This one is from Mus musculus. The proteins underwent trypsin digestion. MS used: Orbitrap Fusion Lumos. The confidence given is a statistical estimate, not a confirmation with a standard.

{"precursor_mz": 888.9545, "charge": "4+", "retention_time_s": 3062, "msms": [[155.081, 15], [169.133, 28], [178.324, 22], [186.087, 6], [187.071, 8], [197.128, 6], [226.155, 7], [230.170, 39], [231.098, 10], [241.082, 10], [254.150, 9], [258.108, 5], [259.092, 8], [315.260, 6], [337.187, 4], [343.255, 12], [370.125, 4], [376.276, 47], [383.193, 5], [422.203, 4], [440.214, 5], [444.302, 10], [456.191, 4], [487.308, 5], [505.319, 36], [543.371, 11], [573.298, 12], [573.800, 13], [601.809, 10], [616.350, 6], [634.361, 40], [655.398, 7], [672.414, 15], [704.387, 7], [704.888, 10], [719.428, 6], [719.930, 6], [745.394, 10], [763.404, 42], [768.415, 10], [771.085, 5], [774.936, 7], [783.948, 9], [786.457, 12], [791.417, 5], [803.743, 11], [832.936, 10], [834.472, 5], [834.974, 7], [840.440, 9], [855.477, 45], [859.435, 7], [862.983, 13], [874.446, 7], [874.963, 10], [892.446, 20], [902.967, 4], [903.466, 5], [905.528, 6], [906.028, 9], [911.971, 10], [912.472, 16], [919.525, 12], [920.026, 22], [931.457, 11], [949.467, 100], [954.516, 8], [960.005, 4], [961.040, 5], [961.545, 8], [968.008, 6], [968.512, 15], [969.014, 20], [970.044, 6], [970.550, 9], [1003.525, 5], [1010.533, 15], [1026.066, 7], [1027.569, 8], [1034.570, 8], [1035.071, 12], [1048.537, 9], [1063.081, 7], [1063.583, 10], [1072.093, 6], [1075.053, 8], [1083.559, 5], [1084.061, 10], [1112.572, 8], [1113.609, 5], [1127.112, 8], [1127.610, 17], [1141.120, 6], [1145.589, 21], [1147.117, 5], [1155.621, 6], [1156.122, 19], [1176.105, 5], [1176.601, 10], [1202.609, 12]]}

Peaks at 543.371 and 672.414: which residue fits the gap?
The gap equals 129.043 and corresponds to glutamate (E), which has a residue mass of 129.043.

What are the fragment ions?
155.081: internal-GP; 169.133: internal-PV-CO; 186.087: internal-GQ; 187.071: internal-EG; 197.128: internal-PV; 230.170: tag ion; 231.098: internal-ET; 241.082: internal-EE-H2O; 254.150: internal-GPV; 258.108: internal-QE; 259.092: internal-EE; 315.260: a_1+; 343.255: b_1+; 376.276: y_1+; 383.193: internal-PVGE; 444.302: b_2+; 487.308: y_2-H2O+; 505.319: y_2+; 543.371: b_3+; 573.298: y_8++; 573.800: y_8++ M+1; 601.809: y_9++; 616.350: y_3-H2O+; 634.361: y_3+; 655.398: b_8-H3PO4++; 672.414: b_4+; 704.387: b_8++; 704.888: b_8++ M+1; 719.428: b_9-H3PO4++; 719.930: b_9-H3PO4++ M+1; 745.394: y_4-H2O+; 763.404: y_4+; 768.415: b_9++; 783.948: b_10-H3PO4++; 786.457: b_5+; 832.936: b_10++; 834.472: b_11-H3PO4++; 834.974: b_11-H3PO4++ M+1; 855.477: b_6-H3PO4+; 862.983: b_12-H3PO4++; 892.446: y_5+; 902.967: b_12-H2O++; 903.466: b_12-NH3++; 911.971: b_12++; 912.472: b_12++ M+1; 919.525: b_13-H3PO4++; 920.026: b_13-H3PO4++ M+1; 931.457: y_6-H2O+; 949.467: y_6+; 960.005: b_13-NH3++; 968.512: b_13++; 969.014: b_13++ M+1; 970.044: b_14-H3PO4++; 970.550: b_14-H3PO4++ M+1; 1010.533: b_14-NH3++; 1034.570: b_15-H3PO4++; 1035.071: b_15-H3PO4++ M+1; 1048.537: y_7+; 1063.081: b_16-H3PO4++; 1063.583: b_16-H3PO4++ M+1; 1075.053: b_15-NH3++; 1083.559: b_15++; 1084.061: b_15++ M+1; 1127.112: b_17-H3PO4++; 1127.610: b_17-H3PO4++ M+1; 1145.589: y_8+; 1155.621: b_18-H3PO4++; 1176.105: b_17++; 1176.601: b_17++ M+1; 1202.609: y_9+

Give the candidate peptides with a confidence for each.
[TMT6plex]-LTVENS[Phospho]PK[TMT6plex]QETGITEGQGPVGEEEEK[TMT6plex] (near certain)

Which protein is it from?
Density-regulated protein (Denr, Q9CQJ6), residues 68 to 93.

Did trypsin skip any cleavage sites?
The number of missed sites is 1: after K8.